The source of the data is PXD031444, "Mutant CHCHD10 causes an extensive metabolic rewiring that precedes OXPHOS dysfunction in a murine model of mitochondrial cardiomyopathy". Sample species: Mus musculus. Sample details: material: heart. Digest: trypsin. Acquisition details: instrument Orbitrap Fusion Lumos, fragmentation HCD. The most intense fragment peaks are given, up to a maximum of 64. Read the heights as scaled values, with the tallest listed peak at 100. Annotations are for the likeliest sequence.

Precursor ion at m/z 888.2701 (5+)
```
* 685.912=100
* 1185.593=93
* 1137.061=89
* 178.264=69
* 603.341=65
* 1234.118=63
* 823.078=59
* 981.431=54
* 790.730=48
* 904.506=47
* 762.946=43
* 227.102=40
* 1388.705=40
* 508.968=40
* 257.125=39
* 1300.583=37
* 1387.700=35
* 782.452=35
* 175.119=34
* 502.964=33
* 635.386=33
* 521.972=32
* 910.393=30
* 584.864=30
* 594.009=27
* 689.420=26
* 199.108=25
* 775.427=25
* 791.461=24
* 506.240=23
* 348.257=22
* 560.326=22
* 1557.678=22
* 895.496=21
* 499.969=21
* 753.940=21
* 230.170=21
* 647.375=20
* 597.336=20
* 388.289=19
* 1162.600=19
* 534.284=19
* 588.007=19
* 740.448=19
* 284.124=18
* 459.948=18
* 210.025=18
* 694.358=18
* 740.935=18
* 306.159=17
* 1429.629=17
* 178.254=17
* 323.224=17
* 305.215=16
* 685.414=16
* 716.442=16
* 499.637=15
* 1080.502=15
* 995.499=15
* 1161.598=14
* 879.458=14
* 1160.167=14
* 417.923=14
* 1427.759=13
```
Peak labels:
m/z 175.119: y1
m/z 284.124: int GPE
m/z 305.215: intact tag
m/z 306.159: y2
m/z 506.240: y4
m/z 584.864: b5²⁺
m/z 635.386: b6²⁺
m/z 716.442: int PWK(+304.21)
m/z 790.730: y18³⁺
m/z 823.078: y19³⁺
m/z 910.393: y8
m/z 981.431: y9
m/z 995.499: y15²⁺
m/z 1080.502: y10
m/z 1137.061: y17²⁺
m/z 1185.593: y18²⁺
m/z 1234.118: y19²⁺
m/z 1300.583: y12
m/z 1387.700: y22-H2O²⁺
m/z 1429.629: y13
m/z 1557.678: y14
Call: (+304.21)-K(+304.21)TQTTTM(+15.99)ATGPEVPPPWK(+304.21)QEGYVASSTEAEMR, 90%
Mods: a TMTpro tag on the N-terminus, a TMTpro tag on K1, oxidation on M7 and a TMTpro tag on K18; Calculated mass: 4436.2814 Da; Precursor error: +7.4 ppm; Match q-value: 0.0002; Protein match: Titin (Ttn, A2ASS6); Observed mass: 4436.314 Da; Order not fixed by the main ion series: K1-T5, M7-V13, P16-W17, G21-Y22, S25-E28, A29-E30